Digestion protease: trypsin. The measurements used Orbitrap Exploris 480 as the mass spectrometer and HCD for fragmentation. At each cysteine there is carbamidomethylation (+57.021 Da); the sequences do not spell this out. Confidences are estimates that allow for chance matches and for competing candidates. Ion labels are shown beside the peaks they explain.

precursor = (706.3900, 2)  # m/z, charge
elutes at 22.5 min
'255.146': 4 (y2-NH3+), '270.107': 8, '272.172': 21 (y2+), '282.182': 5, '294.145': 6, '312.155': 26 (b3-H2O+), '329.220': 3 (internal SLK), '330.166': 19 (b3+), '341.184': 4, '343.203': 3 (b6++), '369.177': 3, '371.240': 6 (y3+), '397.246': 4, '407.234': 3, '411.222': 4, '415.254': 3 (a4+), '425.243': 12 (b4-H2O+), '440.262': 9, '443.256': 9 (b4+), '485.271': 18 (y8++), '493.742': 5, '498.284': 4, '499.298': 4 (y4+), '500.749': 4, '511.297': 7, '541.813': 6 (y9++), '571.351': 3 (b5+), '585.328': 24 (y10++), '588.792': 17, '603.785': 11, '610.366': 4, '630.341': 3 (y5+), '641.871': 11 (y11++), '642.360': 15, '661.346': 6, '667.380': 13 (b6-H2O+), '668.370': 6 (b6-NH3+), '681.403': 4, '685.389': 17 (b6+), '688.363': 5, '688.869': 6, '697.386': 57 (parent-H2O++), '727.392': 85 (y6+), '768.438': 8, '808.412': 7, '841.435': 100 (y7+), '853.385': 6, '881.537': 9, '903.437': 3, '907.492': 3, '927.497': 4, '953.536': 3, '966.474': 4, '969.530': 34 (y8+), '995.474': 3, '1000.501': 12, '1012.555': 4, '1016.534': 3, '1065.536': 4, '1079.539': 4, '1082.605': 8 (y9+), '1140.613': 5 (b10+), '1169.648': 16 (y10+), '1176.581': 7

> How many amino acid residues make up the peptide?
12 residues.

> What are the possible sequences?
ELSLKNPMQVPR - near certain